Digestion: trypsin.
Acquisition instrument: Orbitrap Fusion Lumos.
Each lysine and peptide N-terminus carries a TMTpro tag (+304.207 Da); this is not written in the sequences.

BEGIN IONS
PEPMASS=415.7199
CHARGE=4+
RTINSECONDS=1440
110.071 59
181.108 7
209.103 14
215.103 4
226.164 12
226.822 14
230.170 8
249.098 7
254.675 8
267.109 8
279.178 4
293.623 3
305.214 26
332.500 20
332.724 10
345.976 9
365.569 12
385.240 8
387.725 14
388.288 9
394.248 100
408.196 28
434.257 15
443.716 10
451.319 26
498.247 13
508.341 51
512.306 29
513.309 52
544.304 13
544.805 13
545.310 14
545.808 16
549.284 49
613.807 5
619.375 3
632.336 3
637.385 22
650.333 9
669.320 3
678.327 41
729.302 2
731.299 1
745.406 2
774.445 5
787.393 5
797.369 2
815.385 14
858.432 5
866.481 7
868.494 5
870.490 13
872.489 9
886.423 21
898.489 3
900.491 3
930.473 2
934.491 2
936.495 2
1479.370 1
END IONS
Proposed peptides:
* EDEHAHEGK (prob. 99%)
Modifications: only the fixed ones
Monoisotopic mass: 1658.8509 Da
Precursor mass error: -0.3 ppm
Share of listed intensity explained: 53%
Observed mass: 1658.850 Da
Peak assignments:
* 451.319 = y1 +K
* 226.164 = y1++
* 508.341 = y2 +G
* 254.675 = y2++
* 637.385 = y3 +E
* 774.445 = y4 +H
* 387.725 = y4++
* 613.807 = y8++
* 434.257 = b1 +E
* 549.284 = b2 +D
* 678.327 = b3 +E
* 815.385 = b4 +H
* 408.196 = b4++
* 886.423 = b5 +A
* 443.716 = b5++
* 619.375 = y3-H2O
* 797.369 = b4-H2O
* 650.333 = a3
* 787.393 = a4
* 858.432 = a5
* 181.108 = int(HA-CO)
* 209.103 = int(HA)
* 249.098 = int(EH-H2O)
* 267.109 = int(EH)
* 110.071 = Imm-H
* 305.214 = whole tag